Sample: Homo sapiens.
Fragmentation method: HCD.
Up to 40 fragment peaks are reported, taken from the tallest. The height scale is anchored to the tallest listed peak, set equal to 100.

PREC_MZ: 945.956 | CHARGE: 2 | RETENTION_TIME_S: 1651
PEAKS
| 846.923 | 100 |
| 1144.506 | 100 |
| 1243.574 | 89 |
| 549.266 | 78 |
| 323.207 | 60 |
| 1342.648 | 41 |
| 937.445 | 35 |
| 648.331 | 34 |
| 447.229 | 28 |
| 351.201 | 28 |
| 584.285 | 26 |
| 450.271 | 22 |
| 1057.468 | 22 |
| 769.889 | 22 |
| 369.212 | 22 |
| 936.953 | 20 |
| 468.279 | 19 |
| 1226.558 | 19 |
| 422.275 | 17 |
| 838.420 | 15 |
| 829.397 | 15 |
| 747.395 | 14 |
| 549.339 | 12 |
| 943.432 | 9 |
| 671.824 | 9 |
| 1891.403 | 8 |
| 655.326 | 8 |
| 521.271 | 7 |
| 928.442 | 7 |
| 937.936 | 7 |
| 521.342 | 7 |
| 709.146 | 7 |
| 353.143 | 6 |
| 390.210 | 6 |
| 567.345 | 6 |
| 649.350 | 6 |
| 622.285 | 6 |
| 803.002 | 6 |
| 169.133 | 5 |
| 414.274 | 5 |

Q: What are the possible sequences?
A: (pyro)-QSPGPVVVSNNSSAHGSQR (confidence 0.99)

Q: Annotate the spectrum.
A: 846.923 [y17^2], 1144.506 [y11], 1243.574 [y12], 549.266 [b6], 1342.648 [y13], 937.445 [p-NH3^2], 648.331 [b7], 447.229 [y4], 351.201 [internal PGPV], 584.285 [y5], 450.271 [internal PGPVV], 1057.468 [y10], 769.889 [y15^2], 936.953 [p-H2O^2], 1226.558 [y12-NH3], 838.420 [y17-NH3^2], 829.397 [y8], 747.395 [b8], 549.339 [internal PGPVVV], 943.432 [y9], 671.824 [y13^2], 655.326 [y6], 521.271 [a6], 353.143 [b4], 390.210 [y3], 622.285 [y12^2]

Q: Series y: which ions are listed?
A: y3, y4, y5, y6, y8, y9, y10, y11, y12, y13, y15 and y17.

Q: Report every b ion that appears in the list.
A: b4, b6, b7 and b8.